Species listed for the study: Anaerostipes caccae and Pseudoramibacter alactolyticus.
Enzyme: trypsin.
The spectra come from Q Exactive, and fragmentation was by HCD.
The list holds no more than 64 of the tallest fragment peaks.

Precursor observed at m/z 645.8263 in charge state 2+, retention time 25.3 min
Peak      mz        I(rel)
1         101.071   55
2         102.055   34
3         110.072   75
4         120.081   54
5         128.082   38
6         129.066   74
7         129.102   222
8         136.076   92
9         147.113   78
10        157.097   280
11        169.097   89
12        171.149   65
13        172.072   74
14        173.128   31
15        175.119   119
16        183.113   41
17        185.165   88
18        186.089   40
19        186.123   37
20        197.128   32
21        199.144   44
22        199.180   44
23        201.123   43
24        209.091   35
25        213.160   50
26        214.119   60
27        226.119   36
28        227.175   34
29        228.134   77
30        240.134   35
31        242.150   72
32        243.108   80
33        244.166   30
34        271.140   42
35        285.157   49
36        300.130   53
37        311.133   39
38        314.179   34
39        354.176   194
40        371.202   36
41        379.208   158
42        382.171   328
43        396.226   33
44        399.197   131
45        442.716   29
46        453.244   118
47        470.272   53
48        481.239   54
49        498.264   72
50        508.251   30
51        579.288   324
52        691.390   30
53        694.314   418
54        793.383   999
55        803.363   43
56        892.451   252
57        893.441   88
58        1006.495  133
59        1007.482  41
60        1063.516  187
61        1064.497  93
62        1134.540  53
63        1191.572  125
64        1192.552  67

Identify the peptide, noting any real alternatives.
VGAGNVVDAEGFR - very strong, 99%

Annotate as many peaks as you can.
m/z 101.07: internal-GA-CO
m/z 102.06: Imm-E
m/z 120.08: Imm-F
m/z 129.07: internal-GA
m/z 129.10: a2
m/z 157.10: b2
m/z 171.15: internal-VV-CO
m/z 172.07: internal-GN
m/z 175.12: y1
m/z 186.09: internal-GAG
m/z 186.12: internal-NV-CO
m/z 199.14: internal-VV
m/z 214.12: internal-NV
m/z 228.13: b3
m/z 243.11: internal-AGN
m/z 271.14: internal-GNV
m/z 285.16: b4
m/z 300.13: internal-GAGN
m/z 371.20: a5
m/z 379.21: y3
m/z 382.17: b5-NH3
m/z 399.20: b5
m/z 470.27: a6
m/z 481.24: b6-NH3
m/z 498.26: b6
m/z 508.25: y4
m/z 579.29: y5
m/z 694.31: y6
m/z 793.38: y7
m/z 892.45: y8
m/z 1006.50: y9
m/z 1063.52: y10
m/z 1191.57: y12